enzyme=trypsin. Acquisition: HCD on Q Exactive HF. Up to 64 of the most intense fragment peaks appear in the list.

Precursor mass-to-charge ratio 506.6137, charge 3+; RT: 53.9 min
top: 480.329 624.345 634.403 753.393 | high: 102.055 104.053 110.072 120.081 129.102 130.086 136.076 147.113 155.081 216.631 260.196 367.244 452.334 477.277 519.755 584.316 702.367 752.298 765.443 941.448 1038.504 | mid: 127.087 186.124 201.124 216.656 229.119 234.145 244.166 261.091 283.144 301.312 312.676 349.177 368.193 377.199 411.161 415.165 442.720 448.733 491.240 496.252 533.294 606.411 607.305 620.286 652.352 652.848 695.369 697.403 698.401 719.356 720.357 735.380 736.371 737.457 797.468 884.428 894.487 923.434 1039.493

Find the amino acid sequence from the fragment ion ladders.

In neutral form, the 3+ precursor at m/z 506.6137 has a mass of 1516.819 Da.

From the C-terminus, the y series, with water plus one proton (19.018) as its origin:
y1 147.113: +128.095 = K
y2 234.145: +87.032 = S
y4 477.277: +243.132 = maybe D + K, or R + S; order not shown
y5 624.345: +147.068 = F
y6 753.393: +129.048 = E
y7 884.428: +131.035 = M
y8 941.448: +57.020 = G
y9 1038.504: +97.056 = P
From the last y ion to the intact peptide (MH+): 479.32 = a stretch of undetermined residues

The b ladder begins at 1.007 (a proton) and is read from the N-terminus:
b(n) 367.244: +366.237 = a stretch of undetermined residues
b(n) 480.329: +113.085 = L/I
b(n) 634.403: +154.074 = maybe G + P; order not shown
b(n) 765.443: +131.040 = M
b(n) 894.487: +129.044 = E

From these steps alone: [366.237]LPGMEF[243.132]SK. Mass does not tell L from I, so L stands for either.

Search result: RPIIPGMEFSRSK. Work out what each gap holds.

- RPI: calculated 366.238, observed 366.237
- SR: calculated 243.133, observed 243.132
Calculated mass 1516.818 Da; observed 1516.819 Da.

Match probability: 99%
Fragment assignments:
  147.113 y1
  234.145 y2
  477.277 y4
  624.345 y5
  312.676 y5²⁺
  753.393 y6
  377.199 y6²⁺
  884.428 y7
  442.720 y7²⁺
  941.448 y8
  1038.504 y9
  519.755 y9²⁺
  367.244 b3
  480.329 b4
  634.403 b6
  765.443 b7
  894.487 b8
  129.102 y1-H2O
  130.086 y1-NH3
  735.380 y6-H2O
  368.193 y6-H2O²⁺
  923.434 y8-H2O
  452.334 a4
  606.411 a6
  127.087 PG-CO internal
  155.081 PG internal
  261.091 ME internal
  415.165 PGME internal
  102.055 immonium E
  104.053 immonium M
  120.081 immonium F
Likely interfering peptide: RLAQDLVVEAADSK/3 at m/z 505.61, with b5 584.316, y6 620.286, b6 697.403, y7 719.356